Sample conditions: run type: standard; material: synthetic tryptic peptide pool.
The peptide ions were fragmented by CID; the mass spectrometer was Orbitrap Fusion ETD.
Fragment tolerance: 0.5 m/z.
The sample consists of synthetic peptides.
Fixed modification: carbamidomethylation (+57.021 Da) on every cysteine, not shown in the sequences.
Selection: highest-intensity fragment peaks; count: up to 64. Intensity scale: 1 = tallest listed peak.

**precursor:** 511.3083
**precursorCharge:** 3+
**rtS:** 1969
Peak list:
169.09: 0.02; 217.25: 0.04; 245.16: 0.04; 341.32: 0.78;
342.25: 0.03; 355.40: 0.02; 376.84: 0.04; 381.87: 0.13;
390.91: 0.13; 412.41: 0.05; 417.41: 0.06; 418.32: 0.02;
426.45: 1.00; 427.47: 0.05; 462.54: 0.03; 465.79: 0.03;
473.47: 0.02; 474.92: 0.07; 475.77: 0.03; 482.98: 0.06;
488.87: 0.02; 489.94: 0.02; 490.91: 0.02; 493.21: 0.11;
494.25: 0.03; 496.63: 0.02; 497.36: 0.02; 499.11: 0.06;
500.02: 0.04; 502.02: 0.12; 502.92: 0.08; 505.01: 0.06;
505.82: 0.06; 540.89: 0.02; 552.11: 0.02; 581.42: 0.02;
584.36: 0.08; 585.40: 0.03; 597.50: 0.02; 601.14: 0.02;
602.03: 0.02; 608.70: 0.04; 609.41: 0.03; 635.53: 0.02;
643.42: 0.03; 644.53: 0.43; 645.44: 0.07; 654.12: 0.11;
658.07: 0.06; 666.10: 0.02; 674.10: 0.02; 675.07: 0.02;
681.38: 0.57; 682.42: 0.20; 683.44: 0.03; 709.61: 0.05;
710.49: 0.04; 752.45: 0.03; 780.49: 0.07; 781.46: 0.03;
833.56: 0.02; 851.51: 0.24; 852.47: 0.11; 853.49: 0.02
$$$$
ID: RPQLLTAAPPLQAR (prob. 99%)
Modifications: none
Formula: C68H118N22O18
Precursor error: +2.4 ppm
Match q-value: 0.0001
Identified fragments: 584.36: y5, 681.38: y6, 341.32: y6++, 752.45: y7, 376.84: y7++, 412.41: y8++, 780.49: b7, 390.91: b7++, 851.51: b8, 426.45: b8++, 474.92: b9++, 381.87: b7-H2O++, 585.40: y5 13C, 682.42: y6 13C, 781.46: b7 13C, 852.47: b8 13C